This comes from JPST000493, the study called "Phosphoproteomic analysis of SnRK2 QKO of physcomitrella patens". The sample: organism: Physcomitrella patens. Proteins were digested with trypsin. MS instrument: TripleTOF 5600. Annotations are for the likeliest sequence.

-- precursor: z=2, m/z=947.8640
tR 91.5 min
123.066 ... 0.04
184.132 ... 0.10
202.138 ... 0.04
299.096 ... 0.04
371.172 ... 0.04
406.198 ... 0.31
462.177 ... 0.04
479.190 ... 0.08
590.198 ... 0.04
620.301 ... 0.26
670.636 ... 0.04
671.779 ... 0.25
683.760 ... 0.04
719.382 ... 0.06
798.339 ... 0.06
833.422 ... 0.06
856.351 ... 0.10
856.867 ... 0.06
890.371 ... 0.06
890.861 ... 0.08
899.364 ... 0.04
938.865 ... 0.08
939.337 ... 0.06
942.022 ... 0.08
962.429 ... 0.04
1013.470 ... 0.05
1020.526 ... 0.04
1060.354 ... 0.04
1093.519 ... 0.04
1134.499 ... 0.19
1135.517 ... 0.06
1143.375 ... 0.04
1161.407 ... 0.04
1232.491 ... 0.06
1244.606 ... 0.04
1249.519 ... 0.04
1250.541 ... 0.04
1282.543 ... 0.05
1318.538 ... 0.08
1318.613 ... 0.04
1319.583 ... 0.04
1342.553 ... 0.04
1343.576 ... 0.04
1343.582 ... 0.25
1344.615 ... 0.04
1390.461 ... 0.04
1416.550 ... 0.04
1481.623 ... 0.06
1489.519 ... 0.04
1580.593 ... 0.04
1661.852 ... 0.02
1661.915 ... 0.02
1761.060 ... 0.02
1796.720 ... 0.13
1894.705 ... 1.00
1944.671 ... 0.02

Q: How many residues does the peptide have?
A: 17 residues.

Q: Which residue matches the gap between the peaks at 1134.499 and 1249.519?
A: The match is aspartate (D): gap 115.020, residue mass 115.027.

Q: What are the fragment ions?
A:
299.096 b3-NH3
406.198 y4
479.190 b4
620.301 y6
719.382 y7
798.339 y15-H3PO4 2+
833.422 y8
938.865 precursor-H2O 2+
939.337 precursor-NH3 2+
1134.499 y11
1232.491 y12-NH3
1249.519 y12
1318.538 y13-H3PO4
1390.461 b12
1416.550 y13
1481.623 y14-H3PO4
1489.519 b13
1894.705 precursor

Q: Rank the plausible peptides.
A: NSNYS[Phospho]DGDENVDVGSSR (confidence 0.90)

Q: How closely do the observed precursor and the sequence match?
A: The deviation from the calculated m/z of 947.8580 is +6.4 ppm.

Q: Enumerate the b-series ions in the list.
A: b4, b12 and b13.